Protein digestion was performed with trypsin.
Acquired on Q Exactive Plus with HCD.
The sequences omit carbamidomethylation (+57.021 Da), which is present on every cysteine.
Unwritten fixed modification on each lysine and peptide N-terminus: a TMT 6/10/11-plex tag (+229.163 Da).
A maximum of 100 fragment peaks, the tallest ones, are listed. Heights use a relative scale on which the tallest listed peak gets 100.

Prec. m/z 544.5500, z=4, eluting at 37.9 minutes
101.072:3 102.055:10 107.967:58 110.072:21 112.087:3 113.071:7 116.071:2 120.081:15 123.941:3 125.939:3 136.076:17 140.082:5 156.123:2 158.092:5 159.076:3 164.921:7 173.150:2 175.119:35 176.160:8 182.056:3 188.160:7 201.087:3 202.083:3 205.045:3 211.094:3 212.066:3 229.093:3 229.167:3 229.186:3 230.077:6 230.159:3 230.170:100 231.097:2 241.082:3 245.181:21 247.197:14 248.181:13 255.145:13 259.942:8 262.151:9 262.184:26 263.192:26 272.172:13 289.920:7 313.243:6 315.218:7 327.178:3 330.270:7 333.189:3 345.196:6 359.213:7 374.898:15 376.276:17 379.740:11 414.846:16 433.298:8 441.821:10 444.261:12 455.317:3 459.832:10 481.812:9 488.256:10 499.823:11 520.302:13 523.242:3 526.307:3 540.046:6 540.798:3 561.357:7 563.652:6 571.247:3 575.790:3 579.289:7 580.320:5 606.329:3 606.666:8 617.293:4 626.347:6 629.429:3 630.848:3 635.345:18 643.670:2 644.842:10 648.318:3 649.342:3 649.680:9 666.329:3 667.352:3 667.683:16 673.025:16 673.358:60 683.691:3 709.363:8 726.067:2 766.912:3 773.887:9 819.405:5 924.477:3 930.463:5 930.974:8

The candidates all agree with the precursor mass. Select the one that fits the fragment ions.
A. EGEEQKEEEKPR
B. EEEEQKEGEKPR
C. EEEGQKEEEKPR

C: EEEGQKEEEKPR. Matches among the b and y ions: 14 for A, 14 for B and 16 for C.

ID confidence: high
Annotation:
ion	m/z
imm. Q	101.072
imm. E	102.055
imm. R-NH3	112.087
y1-NH3	158.092
y1	175.119
intact tag	230.170
y2-NH3	255.145
y2	272.172
y3++	315.218
b1	359.213
y4++	379.740
y5++	444.261
b2	488.256
y9+++	520.302
prec-H2O++++	540.046
b6++	580.320
y11+++	606.329
b3	617.293
y3	629.429
b10+++	635.345
b7++	644.842
b8++	709.363
b9++	773.887